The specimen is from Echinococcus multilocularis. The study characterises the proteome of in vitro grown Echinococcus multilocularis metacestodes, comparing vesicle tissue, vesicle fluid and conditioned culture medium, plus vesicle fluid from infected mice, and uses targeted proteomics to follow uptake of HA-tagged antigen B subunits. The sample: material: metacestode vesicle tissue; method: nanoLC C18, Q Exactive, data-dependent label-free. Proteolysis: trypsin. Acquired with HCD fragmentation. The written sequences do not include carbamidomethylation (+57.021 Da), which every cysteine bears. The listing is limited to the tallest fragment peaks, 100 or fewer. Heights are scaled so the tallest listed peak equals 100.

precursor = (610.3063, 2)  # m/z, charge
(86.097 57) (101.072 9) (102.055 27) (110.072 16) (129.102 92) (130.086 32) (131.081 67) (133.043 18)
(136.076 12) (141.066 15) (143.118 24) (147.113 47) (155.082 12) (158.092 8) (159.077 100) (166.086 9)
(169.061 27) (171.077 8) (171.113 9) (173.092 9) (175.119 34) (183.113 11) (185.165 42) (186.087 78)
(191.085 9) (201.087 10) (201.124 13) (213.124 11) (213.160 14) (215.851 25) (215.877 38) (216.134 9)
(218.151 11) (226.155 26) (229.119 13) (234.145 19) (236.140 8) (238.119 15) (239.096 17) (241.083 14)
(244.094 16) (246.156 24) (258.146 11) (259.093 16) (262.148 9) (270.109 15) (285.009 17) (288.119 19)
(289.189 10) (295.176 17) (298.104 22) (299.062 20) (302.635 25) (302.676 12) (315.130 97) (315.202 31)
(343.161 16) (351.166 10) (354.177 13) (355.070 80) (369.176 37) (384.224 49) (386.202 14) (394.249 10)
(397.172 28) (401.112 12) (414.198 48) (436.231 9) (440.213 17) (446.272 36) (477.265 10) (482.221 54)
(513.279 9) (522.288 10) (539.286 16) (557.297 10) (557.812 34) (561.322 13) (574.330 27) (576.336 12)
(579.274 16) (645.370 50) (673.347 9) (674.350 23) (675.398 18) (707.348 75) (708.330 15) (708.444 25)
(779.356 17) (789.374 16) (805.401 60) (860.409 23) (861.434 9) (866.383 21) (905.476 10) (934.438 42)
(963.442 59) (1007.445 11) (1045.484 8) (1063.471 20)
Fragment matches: {"y1": 147.113, "y2": 218.151, "y3": 289.189, "y7": 674.350, "y8": 789.374, "y9": 860.409, "y10": 1007.445, "b2": 213.160, "y1-18": 129.102, "y1-17": 130.086, "y2-17": 201.124, "b6-64": 539.286, "a2": 185.165, "Imm-L/I": 86.097, "Imm-Q": 101.072, "Imm-E": 102.055}
Call: IVM(+15.99)ADGEAQAAK (0.90)
Molecular formula: C50H86N14O19S
Calculated monoisotopic mass: 1218.5914 Da
Error: +5.4 ppm
Share of listed intensity explained: 18%
Cleavages seen: 7 of 11
Protein's organism: Echinococcus multilocularis
Apparently also in the isolation window: SAEECAQTVAR (2+, m/z 611.28): b2 159.077, y1 175.119, y2 246.156, b3 288.119, y4 446.272, y5 574.330, y6 645.370, y7 805.401, y8 934.438